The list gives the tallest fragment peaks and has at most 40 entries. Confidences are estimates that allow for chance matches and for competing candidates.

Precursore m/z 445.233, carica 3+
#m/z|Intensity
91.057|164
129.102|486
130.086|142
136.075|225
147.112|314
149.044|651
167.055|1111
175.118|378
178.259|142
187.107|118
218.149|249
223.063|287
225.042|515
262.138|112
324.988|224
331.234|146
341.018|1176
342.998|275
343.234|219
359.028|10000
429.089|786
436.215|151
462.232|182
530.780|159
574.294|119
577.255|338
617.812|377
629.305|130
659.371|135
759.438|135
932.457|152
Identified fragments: 129.102 y1-H2O | 130.086 y1-NH3 | 147.112 y1 | 187.107 b2 | 218.149 y2 | 331.234 y3 | 530.780 y9++ | 574.294 y10++ | 617.812 y11++ | 932.457 y8
Top candidate: VSSKEDEEVLAK
Est. probability: 90%
Mods: none; Chemical formula: C56H96N14O23; Monoisotopic mass: 1332.6773 Da; Cleavages seen: 7 of 11; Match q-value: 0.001; Precursor neutral mass: 1332.677 Da; Cleavage: one end was not made by the enzyme

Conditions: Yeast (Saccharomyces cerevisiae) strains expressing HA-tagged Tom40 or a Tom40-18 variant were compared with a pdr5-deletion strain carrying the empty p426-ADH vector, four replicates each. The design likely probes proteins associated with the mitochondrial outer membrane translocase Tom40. Experimental condition: organism: Saccharomyces cerevisiae. Digestion: trypsin. Spectra were acquired by HCD fragmentation.